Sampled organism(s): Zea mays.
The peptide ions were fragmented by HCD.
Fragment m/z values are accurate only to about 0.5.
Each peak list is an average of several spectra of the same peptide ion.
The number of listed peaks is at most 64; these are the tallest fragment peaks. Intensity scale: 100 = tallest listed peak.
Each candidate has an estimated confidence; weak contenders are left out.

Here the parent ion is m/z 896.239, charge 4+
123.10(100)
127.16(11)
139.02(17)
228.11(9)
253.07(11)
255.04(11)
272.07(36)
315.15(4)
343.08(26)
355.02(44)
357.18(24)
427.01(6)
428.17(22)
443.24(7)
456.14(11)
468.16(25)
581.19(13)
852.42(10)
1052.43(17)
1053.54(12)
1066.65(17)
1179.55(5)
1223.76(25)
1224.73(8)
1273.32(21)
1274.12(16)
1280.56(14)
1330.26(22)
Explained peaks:
272.07: b3
357.18: a4
428.17: a5
1330.26: y24 2+
1052.43: y9
1066.65: y30 3+
1280.56: y11
1053.54: y9 13C
456.14: b5
255.04: b3-NH3
852.42: y7
427.01: y7 2+
1179.55: y21-H2O 2+
Plausible peptides:
1) LTGLAPADAILVASSILHM(ox)LNLAN(deam)LAEEVQIAHR	0.60
2) LTGLAPADAILVASSILHM(ox)LN(deam)LANLAEEVQIAHR	0.20
3) LTGLAPADAILVASSILHM(ox)LNLANLAEEVQ(deam)IAHR	0.10
From protein: Phosphoenolpyruvate carboxylase 1 (PEP1, P04711); Position in protein: 87-120; Taxon: Zea mays